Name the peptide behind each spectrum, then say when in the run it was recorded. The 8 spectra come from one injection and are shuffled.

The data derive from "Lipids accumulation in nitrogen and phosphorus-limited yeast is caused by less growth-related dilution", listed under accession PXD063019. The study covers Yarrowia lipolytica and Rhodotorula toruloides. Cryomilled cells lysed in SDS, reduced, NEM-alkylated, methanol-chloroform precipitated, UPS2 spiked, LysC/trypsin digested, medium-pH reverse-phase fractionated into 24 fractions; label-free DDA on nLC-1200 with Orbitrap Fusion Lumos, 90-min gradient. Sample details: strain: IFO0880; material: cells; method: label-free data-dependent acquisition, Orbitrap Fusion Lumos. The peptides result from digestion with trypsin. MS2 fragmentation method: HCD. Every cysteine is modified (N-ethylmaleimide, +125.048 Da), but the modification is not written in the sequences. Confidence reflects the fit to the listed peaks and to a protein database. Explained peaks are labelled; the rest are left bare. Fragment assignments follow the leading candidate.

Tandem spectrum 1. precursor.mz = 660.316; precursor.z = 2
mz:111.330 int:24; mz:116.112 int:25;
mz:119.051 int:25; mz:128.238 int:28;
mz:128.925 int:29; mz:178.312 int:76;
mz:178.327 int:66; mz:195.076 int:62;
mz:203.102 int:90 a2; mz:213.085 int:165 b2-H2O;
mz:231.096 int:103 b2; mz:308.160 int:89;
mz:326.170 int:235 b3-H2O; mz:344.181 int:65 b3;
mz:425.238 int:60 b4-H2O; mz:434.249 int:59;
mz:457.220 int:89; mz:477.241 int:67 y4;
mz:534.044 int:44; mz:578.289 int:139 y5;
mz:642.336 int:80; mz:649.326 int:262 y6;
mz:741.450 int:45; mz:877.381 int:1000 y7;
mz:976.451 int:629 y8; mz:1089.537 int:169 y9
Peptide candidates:
1) ETIVCATTNSR - near certain, 99%
Eluted at 40.5 min

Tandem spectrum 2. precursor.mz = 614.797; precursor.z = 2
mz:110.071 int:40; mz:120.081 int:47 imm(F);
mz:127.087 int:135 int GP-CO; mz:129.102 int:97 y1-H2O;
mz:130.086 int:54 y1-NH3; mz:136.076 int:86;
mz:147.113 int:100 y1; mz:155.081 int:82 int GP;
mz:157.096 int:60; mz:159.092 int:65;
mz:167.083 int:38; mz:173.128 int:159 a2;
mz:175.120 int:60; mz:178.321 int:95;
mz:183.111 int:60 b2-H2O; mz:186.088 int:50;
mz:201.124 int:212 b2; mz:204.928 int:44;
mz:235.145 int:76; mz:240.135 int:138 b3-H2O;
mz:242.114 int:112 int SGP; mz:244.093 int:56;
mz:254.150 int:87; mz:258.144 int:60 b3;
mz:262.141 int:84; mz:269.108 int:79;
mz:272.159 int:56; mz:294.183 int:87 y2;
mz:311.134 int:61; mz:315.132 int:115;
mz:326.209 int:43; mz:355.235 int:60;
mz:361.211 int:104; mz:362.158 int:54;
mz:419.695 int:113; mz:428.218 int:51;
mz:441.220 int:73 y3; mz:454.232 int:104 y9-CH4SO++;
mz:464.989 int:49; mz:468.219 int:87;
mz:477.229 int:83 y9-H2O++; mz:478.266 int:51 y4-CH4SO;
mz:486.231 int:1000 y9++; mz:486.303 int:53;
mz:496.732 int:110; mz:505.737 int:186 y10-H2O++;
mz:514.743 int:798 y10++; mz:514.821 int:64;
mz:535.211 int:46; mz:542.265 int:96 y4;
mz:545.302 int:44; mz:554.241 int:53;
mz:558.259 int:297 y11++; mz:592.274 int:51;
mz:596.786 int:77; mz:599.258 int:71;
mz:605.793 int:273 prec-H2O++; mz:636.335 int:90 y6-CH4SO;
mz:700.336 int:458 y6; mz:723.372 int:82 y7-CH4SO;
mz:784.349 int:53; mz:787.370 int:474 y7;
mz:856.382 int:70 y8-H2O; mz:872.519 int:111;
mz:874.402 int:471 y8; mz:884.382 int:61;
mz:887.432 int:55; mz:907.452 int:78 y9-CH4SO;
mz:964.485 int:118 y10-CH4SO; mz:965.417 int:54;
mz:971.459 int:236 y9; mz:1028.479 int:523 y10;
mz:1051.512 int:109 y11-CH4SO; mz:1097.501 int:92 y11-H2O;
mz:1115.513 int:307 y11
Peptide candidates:
1) LSGPSSSATM[Oxidation]FK - near certain, 99%
Eluted at 33.1 min

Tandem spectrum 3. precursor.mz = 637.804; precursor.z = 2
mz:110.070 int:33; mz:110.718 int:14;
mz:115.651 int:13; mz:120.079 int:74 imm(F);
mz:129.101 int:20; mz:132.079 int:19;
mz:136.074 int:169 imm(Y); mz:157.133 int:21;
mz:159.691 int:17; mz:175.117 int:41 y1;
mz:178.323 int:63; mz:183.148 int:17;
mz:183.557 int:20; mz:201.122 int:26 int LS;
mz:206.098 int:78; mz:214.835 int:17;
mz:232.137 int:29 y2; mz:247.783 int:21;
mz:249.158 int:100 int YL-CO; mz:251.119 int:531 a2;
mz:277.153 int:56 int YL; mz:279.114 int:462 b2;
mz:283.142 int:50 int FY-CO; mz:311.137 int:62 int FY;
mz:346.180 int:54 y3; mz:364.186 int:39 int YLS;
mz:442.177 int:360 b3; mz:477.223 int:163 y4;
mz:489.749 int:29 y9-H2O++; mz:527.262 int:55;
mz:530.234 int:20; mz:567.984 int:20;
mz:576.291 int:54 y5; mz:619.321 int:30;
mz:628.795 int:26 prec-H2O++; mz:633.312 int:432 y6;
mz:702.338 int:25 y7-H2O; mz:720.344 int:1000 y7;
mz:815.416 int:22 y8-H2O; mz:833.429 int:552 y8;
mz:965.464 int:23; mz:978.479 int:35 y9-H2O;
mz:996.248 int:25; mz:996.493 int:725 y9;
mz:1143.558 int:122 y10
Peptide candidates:
1) MFYLSGVMNGR - near certain, 99%
Eluted at 68.2 min

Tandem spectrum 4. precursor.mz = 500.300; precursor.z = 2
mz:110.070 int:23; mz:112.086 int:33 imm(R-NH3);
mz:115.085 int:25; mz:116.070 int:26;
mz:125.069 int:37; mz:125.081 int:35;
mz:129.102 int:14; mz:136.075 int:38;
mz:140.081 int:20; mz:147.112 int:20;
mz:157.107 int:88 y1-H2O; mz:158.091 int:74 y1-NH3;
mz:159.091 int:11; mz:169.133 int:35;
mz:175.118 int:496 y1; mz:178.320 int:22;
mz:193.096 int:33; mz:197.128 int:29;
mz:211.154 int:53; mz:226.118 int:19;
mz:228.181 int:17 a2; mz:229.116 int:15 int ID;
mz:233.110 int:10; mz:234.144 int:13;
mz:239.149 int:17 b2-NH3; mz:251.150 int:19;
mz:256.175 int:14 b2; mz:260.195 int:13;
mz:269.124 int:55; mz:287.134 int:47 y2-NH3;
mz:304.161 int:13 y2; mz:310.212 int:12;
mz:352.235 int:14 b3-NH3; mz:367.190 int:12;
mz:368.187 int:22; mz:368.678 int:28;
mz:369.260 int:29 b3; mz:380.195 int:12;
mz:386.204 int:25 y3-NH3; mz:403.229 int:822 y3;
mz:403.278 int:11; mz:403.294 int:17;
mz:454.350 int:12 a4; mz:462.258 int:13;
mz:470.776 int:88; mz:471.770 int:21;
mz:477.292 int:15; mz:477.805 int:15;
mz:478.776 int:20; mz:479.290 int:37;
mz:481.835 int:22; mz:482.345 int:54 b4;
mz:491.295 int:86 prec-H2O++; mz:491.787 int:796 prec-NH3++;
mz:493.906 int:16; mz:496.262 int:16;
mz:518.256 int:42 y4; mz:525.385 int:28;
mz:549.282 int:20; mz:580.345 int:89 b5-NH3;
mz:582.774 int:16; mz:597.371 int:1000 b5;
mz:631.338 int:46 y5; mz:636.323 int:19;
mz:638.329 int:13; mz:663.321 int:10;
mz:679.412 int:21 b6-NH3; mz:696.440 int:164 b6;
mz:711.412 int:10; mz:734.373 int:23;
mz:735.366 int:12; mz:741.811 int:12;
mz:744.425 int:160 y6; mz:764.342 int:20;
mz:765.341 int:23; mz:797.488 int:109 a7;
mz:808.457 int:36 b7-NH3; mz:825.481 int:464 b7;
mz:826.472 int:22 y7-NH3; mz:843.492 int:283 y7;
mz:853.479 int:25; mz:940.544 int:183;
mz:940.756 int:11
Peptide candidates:
1) RVLIDVER - near certain, 99%
Eluted at 37.2 min

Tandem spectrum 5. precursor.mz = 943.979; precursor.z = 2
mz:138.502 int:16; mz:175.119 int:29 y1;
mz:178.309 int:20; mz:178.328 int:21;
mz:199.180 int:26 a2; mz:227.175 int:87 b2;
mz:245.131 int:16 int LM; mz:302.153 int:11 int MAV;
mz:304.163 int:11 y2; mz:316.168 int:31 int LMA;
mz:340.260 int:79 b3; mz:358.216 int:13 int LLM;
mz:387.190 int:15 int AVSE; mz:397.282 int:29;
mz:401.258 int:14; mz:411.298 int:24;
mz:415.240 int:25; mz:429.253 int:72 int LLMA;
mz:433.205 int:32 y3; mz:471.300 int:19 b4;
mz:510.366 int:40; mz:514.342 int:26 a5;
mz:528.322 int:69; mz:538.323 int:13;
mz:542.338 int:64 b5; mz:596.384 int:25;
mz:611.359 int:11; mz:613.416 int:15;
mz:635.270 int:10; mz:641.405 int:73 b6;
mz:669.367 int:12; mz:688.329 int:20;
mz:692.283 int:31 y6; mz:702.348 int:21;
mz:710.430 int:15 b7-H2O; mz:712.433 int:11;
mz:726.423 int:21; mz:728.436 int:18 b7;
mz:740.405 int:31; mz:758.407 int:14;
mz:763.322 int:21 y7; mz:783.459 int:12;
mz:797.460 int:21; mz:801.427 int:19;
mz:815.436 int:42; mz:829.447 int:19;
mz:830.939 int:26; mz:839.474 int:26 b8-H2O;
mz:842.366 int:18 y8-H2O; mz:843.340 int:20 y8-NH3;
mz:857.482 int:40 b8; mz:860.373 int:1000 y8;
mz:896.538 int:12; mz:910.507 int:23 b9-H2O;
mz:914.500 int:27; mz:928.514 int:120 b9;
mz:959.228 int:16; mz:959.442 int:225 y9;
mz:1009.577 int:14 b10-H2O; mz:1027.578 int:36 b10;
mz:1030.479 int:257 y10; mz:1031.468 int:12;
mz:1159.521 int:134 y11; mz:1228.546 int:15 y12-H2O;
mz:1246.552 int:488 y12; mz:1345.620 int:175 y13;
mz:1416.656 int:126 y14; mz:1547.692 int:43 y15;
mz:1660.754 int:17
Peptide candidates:
1) LLLMAVSEAVPAGSDEER - near certain, 99%
Eluted at 74.5 min

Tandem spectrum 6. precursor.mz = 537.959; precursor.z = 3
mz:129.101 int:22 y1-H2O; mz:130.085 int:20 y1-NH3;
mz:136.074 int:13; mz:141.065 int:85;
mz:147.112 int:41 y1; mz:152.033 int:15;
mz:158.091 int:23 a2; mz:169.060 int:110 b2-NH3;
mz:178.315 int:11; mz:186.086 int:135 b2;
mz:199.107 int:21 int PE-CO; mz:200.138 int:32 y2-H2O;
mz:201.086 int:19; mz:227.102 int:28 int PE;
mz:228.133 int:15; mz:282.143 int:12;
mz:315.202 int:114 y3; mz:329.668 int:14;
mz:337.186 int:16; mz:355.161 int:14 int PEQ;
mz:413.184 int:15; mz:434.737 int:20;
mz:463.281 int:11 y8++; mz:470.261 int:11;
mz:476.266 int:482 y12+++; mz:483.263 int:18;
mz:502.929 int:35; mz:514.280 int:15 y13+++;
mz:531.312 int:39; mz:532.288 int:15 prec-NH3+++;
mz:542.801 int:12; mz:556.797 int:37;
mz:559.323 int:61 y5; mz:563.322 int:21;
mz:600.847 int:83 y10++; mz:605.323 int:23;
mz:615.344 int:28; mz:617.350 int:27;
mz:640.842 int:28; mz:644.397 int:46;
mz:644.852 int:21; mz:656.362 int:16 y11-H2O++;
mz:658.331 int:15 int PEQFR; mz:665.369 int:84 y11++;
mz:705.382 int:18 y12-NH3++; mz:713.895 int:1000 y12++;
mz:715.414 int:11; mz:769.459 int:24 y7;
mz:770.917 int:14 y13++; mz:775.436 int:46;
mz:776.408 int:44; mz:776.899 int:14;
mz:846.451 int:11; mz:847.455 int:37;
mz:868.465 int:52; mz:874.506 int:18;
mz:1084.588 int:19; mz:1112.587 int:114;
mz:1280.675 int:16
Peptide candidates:
1) ANPEQFRPIPFPAK - near certain, 99%
Another precursor seems to contribute: EAVMLAAELK (2+, m/z 537.80): 201.086 b2; 531.312 y5; 644.397 y6; 775.436 y7; 874.506 y8
Eluted at 57.6 min

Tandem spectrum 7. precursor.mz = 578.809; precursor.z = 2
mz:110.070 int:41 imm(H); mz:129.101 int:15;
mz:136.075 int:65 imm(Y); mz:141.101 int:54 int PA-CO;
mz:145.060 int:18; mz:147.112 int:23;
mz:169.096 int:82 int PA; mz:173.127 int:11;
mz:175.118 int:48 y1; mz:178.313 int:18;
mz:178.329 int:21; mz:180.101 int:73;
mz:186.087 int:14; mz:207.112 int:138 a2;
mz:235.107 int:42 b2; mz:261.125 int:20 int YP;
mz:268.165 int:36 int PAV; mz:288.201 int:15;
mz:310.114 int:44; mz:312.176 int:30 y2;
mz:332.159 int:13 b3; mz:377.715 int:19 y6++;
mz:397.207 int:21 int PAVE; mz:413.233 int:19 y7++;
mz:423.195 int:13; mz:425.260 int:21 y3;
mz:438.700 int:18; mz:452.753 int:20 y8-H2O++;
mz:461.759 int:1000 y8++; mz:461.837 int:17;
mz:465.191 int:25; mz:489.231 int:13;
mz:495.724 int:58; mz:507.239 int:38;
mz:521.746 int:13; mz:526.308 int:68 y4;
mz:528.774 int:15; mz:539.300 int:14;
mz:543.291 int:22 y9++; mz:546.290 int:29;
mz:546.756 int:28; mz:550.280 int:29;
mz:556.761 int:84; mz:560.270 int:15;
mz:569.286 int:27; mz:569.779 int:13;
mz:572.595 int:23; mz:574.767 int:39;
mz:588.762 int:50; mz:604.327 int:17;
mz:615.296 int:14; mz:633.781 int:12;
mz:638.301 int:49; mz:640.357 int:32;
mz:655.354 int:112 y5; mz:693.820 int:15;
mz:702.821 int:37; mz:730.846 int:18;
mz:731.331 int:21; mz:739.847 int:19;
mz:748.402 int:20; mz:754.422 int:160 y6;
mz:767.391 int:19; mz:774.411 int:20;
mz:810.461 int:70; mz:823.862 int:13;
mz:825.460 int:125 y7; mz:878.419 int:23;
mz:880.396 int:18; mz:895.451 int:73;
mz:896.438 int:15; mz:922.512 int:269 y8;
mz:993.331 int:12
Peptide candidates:
1) AYPAVETIHR - near certain, 99%
Eluted at 32.5 min

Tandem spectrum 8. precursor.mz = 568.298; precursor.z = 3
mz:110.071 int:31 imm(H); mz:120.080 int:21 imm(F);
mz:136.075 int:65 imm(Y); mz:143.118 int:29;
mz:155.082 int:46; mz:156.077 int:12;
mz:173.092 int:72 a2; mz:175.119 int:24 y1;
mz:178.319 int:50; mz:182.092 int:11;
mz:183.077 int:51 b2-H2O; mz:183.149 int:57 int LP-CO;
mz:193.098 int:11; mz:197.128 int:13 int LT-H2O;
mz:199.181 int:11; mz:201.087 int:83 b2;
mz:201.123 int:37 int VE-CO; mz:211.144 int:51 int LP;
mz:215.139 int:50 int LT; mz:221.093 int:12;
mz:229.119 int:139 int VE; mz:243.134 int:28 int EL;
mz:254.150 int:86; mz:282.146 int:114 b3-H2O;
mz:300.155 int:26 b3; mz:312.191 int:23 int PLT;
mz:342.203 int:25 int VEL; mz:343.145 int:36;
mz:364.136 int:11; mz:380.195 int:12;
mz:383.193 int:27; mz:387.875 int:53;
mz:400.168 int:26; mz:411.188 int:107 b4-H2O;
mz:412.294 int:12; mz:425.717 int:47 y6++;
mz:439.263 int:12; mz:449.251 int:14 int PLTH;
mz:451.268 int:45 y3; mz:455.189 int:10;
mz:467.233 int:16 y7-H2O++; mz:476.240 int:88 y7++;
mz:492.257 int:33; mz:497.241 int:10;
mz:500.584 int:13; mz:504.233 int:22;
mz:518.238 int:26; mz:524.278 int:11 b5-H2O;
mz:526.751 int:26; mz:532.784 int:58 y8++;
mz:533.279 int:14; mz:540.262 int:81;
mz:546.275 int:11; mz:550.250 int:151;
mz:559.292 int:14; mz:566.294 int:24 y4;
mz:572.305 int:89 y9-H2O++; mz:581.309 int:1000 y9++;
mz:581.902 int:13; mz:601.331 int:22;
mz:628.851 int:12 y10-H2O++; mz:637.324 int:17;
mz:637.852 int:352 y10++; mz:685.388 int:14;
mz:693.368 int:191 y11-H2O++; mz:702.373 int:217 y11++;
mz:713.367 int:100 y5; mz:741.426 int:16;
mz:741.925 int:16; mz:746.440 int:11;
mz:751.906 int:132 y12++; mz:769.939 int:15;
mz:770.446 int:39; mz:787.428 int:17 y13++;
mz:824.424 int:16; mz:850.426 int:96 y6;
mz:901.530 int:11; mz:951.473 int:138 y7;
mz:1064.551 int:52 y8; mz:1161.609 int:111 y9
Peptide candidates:
1) EAVELPLTHFDLYR - near certain, 99%
Eluted at 79.6 min